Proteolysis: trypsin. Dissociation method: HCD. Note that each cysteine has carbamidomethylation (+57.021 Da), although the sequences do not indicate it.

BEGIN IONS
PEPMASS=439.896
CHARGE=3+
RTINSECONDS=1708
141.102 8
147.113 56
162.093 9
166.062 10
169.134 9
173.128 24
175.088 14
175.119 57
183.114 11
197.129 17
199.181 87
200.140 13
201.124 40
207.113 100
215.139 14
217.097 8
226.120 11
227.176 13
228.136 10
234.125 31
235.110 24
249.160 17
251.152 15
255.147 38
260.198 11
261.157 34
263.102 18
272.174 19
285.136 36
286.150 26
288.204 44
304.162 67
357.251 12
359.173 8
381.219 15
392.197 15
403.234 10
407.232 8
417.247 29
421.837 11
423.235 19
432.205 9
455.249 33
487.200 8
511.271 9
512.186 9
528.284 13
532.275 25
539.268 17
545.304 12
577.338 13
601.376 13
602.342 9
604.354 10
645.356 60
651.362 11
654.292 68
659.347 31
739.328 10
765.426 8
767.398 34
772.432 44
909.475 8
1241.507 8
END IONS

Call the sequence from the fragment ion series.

The precursor ion (m/z 439.896, charge 3+) has a neutral mass of 1316.666 Da.

y ladder (C-terminus first), start = water + proton (19.018):
y1 175.119: +156.101 = R
y2 304.162: +129.043 = E
y3 417.247: +113.085 = L/I
y4 545.304: +128.057 = Q
y5 659.347: +114.043 = N
y6 772.432: +113.085 = L/I
Last y ion to whole peptide (MH+): 545.24 = residues left unassigned

Sequence with mass gaps: <gap 545.24>LNQLER. L = Leu or Ile.

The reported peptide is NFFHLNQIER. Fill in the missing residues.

NFFH weighs 545.239, for the gap of 545.24.
The whole peptide comes to 1316.663 Da, against 1316.666 measured.

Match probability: 0.99
Annotated peaks:
mz,ion
175.119,y1
234.125,a2
286.150,y2-H2O
304.162,y2
417.247,y3
432.205,internal-FFH
455.249,y7^2
545.304,y4
659.347,y5
772.432,y6